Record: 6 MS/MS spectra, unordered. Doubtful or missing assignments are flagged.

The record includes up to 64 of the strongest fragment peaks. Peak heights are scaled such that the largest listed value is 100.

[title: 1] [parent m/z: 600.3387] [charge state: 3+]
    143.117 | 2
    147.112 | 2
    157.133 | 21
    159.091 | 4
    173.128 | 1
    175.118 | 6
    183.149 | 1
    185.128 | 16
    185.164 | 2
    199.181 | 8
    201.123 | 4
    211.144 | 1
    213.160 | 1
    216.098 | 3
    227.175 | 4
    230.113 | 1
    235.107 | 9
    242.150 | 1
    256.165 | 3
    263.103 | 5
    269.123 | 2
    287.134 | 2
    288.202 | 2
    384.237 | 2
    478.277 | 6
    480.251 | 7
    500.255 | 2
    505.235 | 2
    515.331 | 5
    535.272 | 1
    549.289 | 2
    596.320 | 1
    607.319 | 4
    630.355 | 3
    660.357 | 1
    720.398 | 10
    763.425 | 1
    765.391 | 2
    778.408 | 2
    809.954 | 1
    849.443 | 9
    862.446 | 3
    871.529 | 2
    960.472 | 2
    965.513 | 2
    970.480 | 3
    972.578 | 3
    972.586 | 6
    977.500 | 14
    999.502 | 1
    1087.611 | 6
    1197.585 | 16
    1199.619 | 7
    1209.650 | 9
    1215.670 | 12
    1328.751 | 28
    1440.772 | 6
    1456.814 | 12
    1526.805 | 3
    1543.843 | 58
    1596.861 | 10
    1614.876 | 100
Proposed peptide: ALASQLQDSLKDLK(ac)AR, toss-up, 50% or ALASQLQDSLK(ac)DLKAR, long shot, 35%
The doubt is over which residue is modified.
Fragment ions (best match):
ion	m/z
y(1)	175.118
y(8)	972.586
y(9)	1087.611
y(10)	1215.670
y(11)	1328.751
y(12)	1456.814
y(13)	1543.843
y(14)	1614.876
b(2)	185.128
b(3)	256.165
y(8)-NH3++	478.277
y(12)-NH3++	720.398
y(13)-NH3	1526.805
y(13)-H2O++	763.425
y(14)-H2O	1596.861
a(2)	157.133
int(SL-CO)	173.128
int(SL)	201.123
int(SQ)	216.098
int(QL)	242.150
int(ASQ-H2O)	269.123
int(ASQ)	287.134
K(ac) immonium	143.117

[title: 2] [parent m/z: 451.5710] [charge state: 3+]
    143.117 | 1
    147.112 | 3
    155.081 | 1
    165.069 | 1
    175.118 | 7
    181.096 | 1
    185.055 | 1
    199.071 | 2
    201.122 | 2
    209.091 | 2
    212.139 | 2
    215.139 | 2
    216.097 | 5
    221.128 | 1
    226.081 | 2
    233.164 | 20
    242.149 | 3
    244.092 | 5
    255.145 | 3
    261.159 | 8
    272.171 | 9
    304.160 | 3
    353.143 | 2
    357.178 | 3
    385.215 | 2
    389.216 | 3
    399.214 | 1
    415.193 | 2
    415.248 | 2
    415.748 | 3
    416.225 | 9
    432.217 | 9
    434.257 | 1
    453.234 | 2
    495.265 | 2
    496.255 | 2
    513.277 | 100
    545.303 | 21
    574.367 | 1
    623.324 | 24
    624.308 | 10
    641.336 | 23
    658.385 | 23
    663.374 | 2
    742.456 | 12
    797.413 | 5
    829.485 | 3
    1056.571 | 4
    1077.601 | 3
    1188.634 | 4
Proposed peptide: M(ox)QTFSPAGSK(me)LR, long shot, 35%
Fragment ions:
ion	m/z
y(1)	175.118
y(5)	574.367
y(7)	742.456
y(8)	829.485
y(8)++	415.248
y(10)	1077.601
y(11)-NH3	1188.634

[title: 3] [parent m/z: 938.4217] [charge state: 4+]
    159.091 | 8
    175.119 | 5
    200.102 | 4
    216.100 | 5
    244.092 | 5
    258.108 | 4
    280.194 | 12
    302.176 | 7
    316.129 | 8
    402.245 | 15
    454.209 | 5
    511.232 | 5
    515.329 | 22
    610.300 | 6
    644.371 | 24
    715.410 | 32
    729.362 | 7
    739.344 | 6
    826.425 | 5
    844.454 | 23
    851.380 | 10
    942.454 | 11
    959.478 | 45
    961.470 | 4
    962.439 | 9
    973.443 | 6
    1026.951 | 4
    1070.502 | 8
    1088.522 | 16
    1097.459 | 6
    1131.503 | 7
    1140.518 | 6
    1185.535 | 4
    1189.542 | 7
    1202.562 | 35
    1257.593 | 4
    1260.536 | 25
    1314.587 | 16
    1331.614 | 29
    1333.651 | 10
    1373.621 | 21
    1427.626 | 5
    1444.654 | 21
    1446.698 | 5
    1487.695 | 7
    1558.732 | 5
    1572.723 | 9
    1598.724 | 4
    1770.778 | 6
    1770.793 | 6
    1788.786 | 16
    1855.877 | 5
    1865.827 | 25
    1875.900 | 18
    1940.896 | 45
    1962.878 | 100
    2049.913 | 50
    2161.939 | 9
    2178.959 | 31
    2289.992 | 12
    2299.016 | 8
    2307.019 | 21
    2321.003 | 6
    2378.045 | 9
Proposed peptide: no reliable match

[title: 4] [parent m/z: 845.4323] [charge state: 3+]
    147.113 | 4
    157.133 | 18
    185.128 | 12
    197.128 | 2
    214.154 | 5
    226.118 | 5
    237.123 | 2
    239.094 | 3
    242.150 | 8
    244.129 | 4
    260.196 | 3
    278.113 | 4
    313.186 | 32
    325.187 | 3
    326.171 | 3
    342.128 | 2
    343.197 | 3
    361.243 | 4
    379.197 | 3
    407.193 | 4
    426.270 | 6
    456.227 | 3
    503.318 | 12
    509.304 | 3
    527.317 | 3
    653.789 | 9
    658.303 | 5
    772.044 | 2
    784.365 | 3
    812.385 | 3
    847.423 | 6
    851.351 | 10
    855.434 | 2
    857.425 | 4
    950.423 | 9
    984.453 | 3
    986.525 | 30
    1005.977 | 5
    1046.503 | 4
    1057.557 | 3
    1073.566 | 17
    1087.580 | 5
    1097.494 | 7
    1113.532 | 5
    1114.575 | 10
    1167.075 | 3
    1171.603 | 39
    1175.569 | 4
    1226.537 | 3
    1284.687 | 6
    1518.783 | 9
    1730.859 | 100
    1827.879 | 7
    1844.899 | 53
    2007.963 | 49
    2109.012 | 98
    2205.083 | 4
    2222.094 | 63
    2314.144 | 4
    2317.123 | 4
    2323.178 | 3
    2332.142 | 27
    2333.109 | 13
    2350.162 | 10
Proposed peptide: AIQLTYNPDESSK(me)PNMIDAATLK, likely, 70% or AIQLTYNPDE(me)SSKPNMIDAATLK, long shot, 10% or AIQLTYNPDESSKPNMID(me)AATLK, long shot, 5%
The doubt is over which residue is modified.
Fragment ions (best match):
ion	m/z
y(1)	147.113
y(2)	260.196
y(3)	361.243
y(5)	503.318
y(10)	1073.566
y(14)	1518.783
y(16)	1730.859
y(17)	1844.899
y(18)	2007.963
y(19)	2109.012
y(20)	2222.094
y(21)	2350.162
y(21)++	1175.569
b(2)	185.128
b(3)	313.186
b(4)	426.270
b(5)	527.317
y(12)-H2O	1284.687
y(16)-NH3++	857.425
y(17)-NH3	1827.879
y(19)-NH3++	1046.503
y(20)-NH3	2205.083
y(21)-H2O	2332.142
y(21)-NH3	2333.109
y(21)-NH3++	1167.075
b(5)-H2O	509.304
a(2)	157.133
int(IQ-CO)	214.154
int(AAT-H2O)	226.118
int(IQ)	242.150
int(AAT)	244.129
int(YN)	278.113
int(QLT-H2O)	325.187
int(PDE)	342.128
int(QLT)	343.197
int(PNMI)	456.227
int(PDESSK(me))	658.303

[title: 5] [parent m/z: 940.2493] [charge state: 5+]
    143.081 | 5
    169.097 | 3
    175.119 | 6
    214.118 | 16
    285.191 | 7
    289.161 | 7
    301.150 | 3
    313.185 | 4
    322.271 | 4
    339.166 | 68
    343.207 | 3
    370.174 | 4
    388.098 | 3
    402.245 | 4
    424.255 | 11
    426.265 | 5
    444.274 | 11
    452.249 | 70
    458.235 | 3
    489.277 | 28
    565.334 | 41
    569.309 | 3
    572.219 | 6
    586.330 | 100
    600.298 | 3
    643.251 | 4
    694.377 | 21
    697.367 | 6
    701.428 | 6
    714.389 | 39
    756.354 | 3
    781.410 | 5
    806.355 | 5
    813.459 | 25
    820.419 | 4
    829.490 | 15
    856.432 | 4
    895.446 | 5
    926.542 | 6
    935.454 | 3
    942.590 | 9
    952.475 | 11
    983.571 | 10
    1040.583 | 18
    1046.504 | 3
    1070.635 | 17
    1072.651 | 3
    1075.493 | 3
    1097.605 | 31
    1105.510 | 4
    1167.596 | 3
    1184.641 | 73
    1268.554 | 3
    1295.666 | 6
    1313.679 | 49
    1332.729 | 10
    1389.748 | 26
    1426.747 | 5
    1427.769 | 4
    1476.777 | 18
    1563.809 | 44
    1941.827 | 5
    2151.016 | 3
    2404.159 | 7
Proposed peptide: KHEAFESDLAAH(cam)QDRVEQIAAIAQELNELDYYDSHNVNTR, long shot, 10% or KH(cam)EAFESDLAAHQDRVEQIAAIAQELNELDYYDSHNVNTR, long shot, 10% or K(cam)HEAFESDLAAHQDRVEQIAAIAQELNELDYYDSHNVNTR, long shot, 10% or (cam)-KHEAFESDLAAHQDRVEQIAAIAQELNELDYYDSHNVNTR, long shot, 5%
The doubt is over which residue is modified.
Fragment ions (best match):
ion	m/z
y(1)	175.119
y(4)	489.277
y(9)	1105.510
y(10)	1268.554
b(11)++	600.298
b(21)	2404.159

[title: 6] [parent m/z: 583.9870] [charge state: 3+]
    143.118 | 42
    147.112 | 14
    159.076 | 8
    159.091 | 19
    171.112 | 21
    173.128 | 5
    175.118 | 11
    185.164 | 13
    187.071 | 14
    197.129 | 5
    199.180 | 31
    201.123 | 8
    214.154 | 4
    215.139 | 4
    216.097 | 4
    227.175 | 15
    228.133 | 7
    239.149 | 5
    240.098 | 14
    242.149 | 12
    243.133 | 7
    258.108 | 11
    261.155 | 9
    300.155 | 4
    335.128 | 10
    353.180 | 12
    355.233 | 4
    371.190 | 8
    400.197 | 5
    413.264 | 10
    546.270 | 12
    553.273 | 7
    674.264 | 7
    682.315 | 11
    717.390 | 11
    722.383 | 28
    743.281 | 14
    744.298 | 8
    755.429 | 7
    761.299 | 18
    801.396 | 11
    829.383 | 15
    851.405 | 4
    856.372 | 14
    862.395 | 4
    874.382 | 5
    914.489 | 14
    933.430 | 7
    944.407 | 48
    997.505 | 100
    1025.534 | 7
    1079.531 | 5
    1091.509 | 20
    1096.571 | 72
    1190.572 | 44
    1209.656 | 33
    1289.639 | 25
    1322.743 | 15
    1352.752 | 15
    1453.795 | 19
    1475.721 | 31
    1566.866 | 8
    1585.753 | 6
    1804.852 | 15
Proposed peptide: GLEQLLVGGSHLK(fo)ENK, very likely, 85%
Modified residues: formylation on K13
Precursor mass error: -1.7 ppm
Bond coverage: 8 of 15
Fragment ions:
ion	m/z
y(1)	147.112
y(2)	261.155
y(9)	997.505
y(10)	1096.571
y(11)	1209.656
y(12)	1322.743
b(2)	171.112
b(3)	300.155
y(13)-NH3++	717.390
a(2)	143.118
int(LEQ-H2O)	353.180
int(QLL)	355.233
int(LEQ)	371.190

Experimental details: In terms of species, the sample is from Homo sapiens. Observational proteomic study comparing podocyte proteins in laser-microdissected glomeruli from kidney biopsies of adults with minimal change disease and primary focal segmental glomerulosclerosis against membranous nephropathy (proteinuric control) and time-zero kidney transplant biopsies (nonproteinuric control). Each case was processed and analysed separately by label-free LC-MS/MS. Protein cleavage by trypsin. The instrument used was Q Exactive.